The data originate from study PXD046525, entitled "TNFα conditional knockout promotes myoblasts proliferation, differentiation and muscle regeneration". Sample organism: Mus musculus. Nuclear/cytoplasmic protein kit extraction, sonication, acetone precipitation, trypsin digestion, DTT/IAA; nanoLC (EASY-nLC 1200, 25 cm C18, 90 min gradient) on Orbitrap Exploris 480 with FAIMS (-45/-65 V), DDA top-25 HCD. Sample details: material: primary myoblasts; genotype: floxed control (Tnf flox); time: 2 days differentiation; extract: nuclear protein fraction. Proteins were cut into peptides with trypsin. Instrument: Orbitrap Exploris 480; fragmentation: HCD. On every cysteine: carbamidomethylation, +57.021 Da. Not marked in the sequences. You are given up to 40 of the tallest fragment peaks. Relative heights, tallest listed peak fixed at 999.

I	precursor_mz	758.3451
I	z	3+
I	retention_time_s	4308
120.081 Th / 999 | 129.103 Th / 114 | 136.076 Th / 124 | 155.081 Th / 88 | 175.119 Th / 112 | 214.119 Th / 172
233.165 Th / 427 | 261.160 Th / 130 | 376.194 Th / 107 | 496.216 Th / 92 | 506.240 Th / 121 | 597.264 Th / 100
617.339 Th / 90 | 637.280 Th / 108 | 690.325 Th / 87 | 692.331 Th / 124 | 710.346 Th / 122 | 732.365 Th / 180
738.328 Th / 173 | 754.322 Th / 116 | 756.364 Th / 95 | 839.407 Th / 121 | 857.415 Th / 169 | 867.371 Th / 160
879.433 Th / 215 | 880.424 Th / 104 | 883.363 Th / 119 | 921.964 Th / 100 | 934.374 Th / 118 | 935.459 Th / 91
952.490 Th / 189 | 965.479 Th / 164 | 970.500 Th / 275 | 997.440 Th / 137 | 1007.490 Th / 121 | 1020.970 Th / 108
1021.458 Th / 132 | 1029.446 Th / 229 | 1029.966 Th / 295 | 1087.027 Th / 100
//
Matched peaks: Imm-F at 120.081 | Imm-Y at 136.076 | b(2) at 155.081 | y(1) at 175.119 | y(3) at 376.194 | internal YFGQ at 496.216 | y(5) at 617.339 | y(6) at 732.365 | y(7) at 879.433 | b(9) at 934.374 | y(8) at 1007.490
Ranking:
1. GPLN(+0.98)GDTDYFGQQFDQLSNR [0.80]